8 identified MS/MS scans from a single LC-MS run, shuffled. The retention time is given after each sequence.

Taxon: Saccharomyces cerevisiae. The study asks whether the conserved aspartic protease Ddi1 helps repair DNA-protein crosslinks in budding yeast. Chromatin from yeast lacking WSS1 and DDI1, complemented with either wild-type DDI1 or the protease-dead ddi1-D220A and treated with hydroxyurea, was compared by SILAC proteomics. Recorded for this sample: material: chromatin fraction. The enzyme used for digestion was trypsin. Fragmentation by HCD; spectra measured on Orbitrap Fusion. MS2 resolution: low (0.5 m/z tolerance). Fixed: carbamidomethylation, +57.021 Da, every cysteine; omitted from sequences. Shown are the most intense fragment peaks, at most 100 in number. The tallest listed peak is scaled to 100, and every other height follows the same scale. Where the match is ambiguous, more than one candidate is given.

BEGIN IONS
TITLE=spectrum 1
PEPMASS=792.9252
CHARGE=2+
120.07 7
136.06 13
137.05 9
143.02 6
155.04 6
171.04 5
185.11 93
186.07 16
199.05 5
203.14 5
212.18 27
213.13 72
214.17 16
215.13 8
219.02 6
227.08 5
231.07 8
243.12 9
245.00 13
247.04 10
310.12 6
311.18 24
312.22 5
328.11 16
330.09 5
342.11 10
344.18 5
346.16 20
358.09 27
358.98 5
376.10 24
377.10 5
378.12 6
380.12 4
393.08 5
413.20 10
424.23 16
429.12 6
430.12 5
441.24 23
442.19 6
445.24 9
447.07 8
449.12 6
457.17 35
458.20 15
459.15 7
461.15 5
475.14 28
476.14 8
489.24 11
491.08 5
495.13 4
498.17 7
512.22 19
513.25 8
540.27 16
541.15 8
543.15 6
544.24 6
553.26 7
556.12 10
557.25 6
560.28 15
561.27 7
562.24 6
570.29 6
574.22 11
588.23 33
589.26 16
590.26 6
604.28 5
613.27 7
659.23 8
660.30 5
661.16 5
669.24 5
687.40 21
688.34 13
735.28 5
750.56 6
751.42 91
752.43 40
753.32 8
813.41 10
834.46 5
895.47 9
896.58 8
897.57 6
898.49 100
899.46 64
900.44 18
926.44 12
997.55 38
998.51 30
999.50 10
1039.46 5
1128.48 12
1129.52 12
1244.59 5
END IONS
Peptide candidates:
#1 VLEDMVFPTEIVGK[Label:13C(6)15N(2)] [99%]
Marked peaks: imm(F) 120.07 | y1 155.04 | a2 185.11 | y2 212.18 | b2 213.13 | y3 311.18 | b3 342.11 | y7(2+) 376.10 | y4 424.23 | a4 429.12 | b4 457.17 | y5 553.26 | a5 560.28 | b5-H2O 570.29 | b5 588.23 | b5 13C 589.26 | a6 659.23 | b6-H2O 669.24 | b6 687.40 | y7 751.42 | y7 13C 752.43 | b7 834.46 | y8 898.49 | y8 13C 899.46 | y9 997.55 | y9 13C 998.51 | y10 1128.48
Recorded at 64.3 min

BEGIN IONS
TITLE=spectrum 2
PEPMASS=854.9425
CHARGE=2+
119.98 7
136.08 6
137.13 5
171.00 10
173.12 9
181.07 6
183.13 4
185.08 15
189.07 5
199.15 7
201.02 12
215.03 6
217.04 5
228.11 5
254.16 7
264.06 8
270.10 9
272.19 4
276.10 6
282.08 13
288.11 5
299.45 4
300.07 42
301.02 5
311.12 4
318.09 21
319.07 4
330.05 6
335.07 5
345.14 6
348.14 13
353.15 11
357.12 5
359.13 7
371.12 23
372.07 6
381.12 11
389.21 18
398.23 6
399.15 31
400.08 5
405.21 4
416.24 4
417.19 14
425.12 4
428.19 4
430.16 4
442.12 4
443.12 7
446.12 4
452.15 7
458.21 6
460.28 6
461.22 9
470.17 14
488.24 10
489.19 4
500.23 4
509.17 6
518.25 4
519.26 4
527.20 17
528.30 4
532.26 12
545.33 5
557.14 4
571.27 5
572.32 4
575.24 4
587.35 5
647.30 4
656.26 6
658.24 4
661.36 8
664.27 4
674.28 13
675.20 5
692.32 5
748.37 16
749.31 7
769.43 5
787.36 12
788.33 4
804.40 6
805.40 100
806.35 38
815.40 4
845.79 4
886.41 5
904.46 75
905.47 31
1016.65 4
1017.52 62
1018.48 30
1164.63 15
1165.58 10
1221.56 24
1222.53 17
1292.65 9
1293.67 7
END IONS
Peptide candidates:
#1 ESTVAGFLVGSEALYR[Label:13C(6)15N(4)] [99%]
Marked peaks: imm(F) 119.98 | imm(Y) 136.08 | y1 185.08 | a2 189.07 | b2-H2O 199.15 | b2 217.04 | b3-H2O 300.07 | b3 318.09 | y2 348.14 | a4 389.21 | b4-H2O 399.15 | b4-H2O 13C 400.08 | b4 417.19 | a5 460.28 | y3 461.22 | b5-H2O 470.17 | b5 488.24 | b5 13C 489.19 | b6-H2O 527.20 | b6-H2O 13C 528.30 | y4 532.26 | b6 545.33 | y5 661.36 | a7 664.27 | b7-H2O 674.28 | b7-H2O 13C 675.20 | b7 692.32 | y6 748.37 | y6 13C 749.31 | b8-H2O or y7-H2O 787.36 | y7 or b8 805.40 | y8 904.46 | y8 13C 905.47 | y9 1017.52 | y9 13C 1018.48 | y10 1164.63 | y10 13C 1165.58 | y11 1221.56 | y11 13C 1222.53 | y12 1292.65 | y12 13C 1293.67
Recorded at 62.8 min

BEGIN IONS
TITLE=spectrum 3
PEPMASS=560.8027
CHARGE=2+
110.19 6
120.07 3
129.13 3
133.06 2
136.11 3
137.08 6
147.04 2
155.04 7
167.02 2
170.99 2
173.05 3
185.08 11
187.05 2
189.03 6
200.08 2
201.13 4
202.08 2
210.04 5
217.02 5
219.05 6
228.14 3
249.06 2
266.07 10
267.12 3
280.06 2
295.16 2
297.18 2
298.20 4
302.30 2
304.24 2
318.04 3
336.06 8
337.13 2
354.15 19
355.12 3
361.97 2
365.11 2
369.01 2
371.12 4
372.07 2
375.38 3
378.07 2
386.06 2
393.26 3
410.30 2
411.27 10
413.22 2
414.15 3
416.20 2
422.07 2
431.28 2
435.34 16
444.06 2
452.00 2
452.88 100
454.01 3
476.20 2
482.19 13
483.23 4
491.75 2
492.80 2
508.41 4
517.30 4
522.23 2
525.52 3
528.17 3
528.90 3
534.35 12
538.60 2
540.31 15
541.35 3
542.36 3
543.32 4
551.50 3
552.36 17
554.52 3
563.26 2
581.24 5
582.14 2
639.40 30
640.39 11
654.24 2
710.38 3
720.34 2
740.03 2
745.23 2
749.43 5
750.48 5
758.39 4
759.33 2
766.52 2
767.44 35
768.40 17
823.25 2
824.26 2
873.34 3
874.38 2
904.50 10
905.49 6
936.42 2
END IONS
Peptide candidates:
#1 SEHQVELIR[Label:13C(6)15N(4)] [99%]
Marked peaks: y1 185.08 | a2 189.03 | b2 217.02 | y2 298.20 | b3-H2O 336.06 | b3 354.15 | b3 13C 355.12 | y3-H2O 393.26 | y3 411.27 | y7(2+) 452.88 | b4 482.19 | b4 13C 483.23 | y4 540.31 | y4 13C 541.35 | b5 581.24 | b5 13C 582.14 | y5 639.40 | y5 13C 640.39 | b6 710.38 | y6-H2O 749.43 | y6 767.44 | y6 13C 768.40 | y7 904.50 | y7 13C 905.49 | b8 936.42
Recorded at 22.7 min

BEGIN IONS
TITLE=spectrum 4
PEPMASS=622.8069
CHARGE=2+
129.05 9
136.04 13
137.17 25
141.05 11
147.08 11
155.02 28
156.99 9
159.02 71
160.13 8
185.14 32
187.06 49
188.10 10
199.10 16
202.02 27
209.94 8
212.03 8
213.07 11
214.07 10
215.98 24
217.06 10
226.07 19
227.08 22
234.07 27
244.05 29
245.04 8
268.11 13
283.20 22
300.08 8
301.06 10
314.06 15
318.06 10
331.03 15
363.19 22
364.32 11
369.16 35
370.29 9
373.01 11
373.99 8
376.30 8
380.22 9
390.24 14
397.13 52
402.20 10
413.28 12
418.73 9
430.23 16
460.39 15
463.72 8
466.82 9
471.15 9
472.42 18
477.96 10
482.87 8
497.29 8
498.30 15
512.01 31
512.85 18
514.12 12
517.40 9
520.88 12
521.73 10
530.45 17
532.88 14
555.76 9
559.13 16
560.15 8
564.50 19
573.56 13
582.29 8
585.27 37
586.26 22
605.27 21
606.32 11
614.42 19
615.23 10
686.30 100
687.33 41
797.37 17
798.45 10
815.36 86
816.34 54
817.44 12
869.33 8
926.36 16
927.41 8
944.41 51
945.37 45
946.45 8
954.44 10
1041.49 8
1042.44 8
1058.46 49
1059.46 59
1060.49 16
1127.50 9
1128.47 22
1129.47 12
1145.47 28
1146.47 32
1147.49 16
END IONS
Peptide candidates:
#1 VSNEETSETIK[Label:13C(6)15N(2)] [99%]
Marked peaks: y1 155.02 | a2 159.02 | b2 187.06 | y2 268.11 | b3 301.06 | y3 369.16 | y3 13C 370.29 | a4 402.20 | b4 430.23 | y8-H2O(2+) 463.72 | y4 498.30 | b5 559.13 | b5 13C 560.15 | y5 585.27 | y6 686.30 | y6 13C 687.33 | y7-H2O 797.37 | y7-H2O 13C 798.45 | y7 815.36 | y7 13C 816.34 | y8-H2O 926.36 | y8 944.41 | y9 1058.46 | y10-H2O 1127.50 | y10-NH3 1128.47 | y10-NH3 13C 1129.47 | y10 1145.47
Recorded at 18.4 min

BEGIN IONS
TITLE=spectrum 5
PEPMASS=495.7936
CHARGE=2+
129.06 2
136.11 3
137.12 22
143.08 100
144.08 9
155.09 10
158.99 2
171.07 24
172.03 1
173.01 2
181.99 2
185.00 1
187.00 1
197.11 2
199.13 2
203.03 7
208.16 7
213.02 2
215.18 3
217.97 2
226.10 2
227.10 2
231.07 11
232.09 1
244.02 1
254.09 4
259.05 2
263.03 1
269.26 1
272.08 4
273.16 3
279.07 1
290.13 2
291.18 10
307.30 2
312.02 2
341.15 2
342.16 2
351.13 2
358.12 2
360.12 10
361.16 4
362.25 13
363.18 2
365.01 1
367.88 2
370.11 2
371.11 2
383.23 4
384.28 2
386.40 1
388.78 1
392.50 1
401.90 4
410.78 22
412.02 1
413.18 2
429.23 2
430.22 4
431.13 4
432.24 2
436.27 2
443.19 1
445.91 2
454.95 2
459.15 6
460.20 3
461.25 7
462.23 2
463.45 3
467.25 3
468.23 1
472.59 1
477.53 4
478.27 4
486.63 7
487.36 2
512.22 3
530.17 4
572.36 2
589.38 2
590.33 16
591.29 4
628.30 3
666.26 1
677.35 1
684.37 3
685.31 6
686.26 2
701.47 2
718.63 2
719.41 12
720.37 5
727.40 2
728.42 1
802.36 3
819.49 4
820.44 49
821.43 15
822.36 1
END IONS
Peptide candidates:
#1 GITEEVAK[Label:13C(6)15N(2)]K[Label:13C(6)15N(2)] [99%]
Marked peaks: y1-H2O 137.12 | a2 143.08 | y1 155.09 | b2 171.07 | y4(2+) 231.07 | b3-H2O 254.09 | b3 272.08 | y2 291.18 | y6(2+) 360.12 | y3 362.25 | y3 13C 363.18 | b4-H2O 383.23 | y7(2+) 410.78 | y4 461.25 | y4 13C 462.23 | y8(2+) 467.25 | b5-H2O 512.22 | b5 530.17 | y5 590.33 | y5 13C 591.29 | y6-H2O 701.47 | y6 719.41 | y6 13C 720.37 | y7-H2O 802.36 | b8-NH3 819.49 | y7 820.44 | y7 13C 821.43
Recorded at 14.7 min

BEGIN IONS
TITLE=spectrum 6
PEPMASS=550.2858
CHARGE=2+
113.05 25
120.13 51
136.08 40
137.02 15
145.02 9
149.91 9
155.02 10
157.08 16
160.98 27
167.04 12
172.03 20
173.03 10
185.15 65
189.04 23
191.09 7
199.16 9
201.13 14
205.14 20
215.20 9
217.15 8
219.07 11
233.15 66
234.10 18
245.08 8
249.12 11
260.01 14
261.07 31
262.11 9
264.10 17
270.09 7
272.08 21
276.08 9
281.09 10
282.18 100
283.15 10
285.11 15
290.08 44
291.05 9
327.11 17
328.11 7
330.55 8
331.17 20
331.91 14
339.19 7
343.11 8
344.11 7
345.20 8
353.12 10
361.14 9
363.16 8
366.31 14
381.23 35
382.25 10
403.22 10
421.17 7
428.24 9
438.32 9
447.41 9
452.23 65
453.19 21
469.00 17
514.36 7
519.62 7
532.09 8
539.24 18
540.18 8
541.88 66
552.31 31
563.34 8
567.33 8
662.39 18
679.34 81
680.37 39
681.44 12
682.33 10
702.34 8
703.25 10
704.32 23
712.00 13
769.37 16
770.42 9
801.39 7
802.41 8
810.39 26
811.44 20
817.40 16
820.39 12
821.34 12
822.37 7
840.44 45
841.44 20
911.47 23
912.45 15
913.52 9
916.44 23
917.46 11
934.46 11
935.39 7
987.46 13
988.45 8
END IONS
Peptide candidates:
#1 GMTMQVAVPR[Label:13C(6)15N(4)] [99%]
Marked peaks: a2 160.98 | y1-H2O 167.04 | y1 185.15 | b2 189.04 | y2-H2O 264.10 | b3-H2O 272.08 | y2 282.18 | b3 290.08 | y3-H2O 363.16 | y3 381.23 | y3 13C 382.25 | b4 421.17 | y4 452.23 | y4 13C 453.19 | y6-NH3 662.39 | y6 679.34 | y6 13C 680.37 | b7-NH3 702.34 | b8-NH3 801.39 | y7 810.39 | y8 911.47 | y8 13C 912.45
Recorded at 39.8 min

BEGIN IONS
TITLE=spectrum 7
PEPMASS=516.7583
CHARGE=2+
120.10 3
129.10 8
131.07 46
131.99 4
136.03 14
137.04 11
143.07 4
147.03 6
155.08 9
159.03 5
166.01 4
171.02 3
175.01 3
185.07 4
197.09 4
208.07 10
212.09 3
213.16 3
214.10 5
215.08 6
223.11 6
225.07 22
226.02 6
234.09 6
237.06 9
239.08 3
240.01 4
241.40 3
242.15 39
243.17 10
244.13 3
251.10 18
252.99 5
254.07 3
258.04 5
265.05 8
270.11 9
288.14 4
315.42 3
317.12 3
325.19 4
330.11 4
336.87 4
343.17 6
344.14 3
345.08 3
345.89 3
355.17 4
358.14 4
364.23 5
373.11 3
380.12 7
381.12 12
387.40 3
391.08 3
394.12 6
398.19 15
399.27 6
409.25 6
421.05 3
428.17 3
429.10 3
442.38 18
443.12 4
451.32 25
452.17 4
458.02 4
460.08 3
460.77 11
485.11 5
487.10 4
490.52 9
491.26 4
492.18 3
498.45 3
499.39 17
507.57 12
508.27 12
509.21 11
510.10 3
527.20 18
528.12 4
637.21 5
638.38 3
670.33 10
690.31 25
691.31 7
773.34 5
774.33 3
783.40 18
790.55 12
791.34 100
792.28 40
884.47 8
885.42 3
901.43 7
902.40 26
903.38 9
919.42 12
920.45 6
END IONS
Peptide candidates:
#1 LQTYEQDK[Label:13C(6)15N(2)] [99%]
Marked peaks: imm(Y) 136.03 | y1 155.08 | a2 214.10 | b2-NH3 225.07 | b2 242.15 | y2 270.11 | b3-H2O 325.19 | b3 343.17 | y3-NH3 381.12 | y3 398.19 | y7-H2O(2+) 451.32 | precursor-H2O(2+) 507.57 | y4 527.20 | y4 13C 528.12 | y5 690.31 | y5 13C 691.31 | y6-H2O 773.34 | y6 791.34 | y6 13C 792.28 | y7-H2O 901.43 | y7-NH3 902.40 | y7-NH3 13C 903.38 | y7 919.42 | y7 13C 920.45
Recorded at 17.0 min

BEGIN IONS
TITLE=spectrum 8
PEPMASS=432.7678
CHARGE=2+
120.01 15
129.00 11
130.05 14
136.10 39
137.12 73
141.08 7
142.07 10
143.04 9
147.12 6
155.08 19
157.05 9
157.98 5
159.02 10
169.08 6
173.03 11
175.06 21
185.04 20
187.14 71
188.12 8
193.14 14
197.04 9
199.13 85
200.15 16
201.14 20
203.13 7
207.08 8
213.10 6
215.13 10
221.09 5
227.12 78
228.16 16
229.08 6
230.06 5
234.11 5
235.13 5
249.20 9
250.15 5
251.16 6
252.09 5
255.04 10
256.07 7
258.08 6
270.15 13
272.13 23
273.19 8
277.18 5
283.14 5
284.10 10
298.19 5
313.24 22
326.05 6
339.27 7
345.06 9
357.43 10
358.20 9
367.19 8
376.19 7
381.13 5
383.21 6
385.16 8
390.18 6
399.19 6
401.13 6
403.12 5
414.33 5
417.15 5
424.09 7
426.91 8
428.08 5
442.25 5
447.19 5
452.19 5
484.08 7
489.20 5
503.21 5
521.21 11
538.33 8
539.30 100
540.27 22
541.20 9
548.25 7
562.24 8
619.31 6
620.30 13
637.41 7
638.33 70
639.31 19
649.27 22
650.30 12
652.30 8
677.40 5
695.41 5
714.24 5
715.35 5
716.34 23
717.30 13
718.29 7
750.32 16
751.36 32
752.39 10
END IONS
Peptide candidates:
#1 ILVPEGTK[Label:13C(6)15N(2)] [99%]
Marked peaks: y1-H2O 137.12 | y1 155.08 | a2 199.13 | b2 227.12 | y5(2+) 270.15 | a3 298.19 | y3 313.24 | y4 442.25 | y5-H2O 521.21 | y5 539.30 | y5 13C 540.27 | y6-H2O 620.30 | y6 638.33 | y6 13C 639.31 | y7 751.36 | y7 13C 752.39
Recorded at 28.8 min